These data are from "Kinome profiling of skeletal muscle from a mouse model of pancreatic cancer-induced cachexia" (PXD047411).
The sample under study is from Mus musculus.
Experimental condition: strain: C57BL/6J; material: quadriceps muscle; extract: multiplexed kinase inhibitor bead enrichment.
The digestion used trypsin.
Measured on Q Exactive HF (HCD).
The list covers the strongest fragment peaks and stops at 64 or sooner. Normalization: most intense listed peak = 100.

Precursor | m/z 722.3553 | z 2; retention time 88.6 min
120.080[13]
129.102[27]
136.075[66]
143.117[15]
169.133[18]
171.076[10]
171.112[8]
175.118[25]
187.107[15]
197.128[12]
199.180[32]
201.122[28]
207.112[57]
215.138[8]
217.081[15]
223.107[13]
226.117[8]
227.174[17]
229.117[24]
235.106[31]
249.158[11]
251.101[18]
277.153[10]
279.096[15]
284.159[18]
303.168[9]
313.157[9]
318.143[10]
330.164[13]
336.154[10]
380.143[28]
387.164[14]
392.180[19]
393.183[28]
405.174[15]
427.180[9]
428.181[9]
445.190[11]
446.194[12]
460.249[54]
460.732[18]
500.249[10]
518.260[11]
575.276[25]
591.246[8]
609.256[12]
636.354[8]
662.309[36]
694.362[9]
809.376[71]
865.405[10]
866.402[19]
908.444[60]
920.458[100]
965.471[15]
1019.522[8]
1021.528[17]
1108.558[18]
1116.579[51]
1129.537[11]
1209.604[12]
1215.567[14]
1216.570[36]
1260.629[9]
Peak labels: y1 +R at 175.118, y4 +GVE at 460.249, y5 +N(deam) at 575.276, y6 +S at 662.309, y7 +F at 809.376, y8 +V at 908.444, y9 +L at 1021.528, y10 +S at 1108.558, y11 +T at 1209.604, b2 +SF at 235.106, b3 +T at 336.154, b3-18 at 318.143, b4-18 at 405.174, b5-18 at 518.260, a2 at 207.112, imm(F) at 120.080
Best match: SFTSLVFSN(deam)GVER
Chance of being right: 99%
Close rivals: none in contention
Molecular formula: C64H98N16O22 | Mass error: -5.6 ppm | Share of listed intensity explained: 34% | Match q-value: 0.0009 | Protein: Titin (Ttn, A2ASS6) | Location: 32870-32882 | Organism: Mus musculus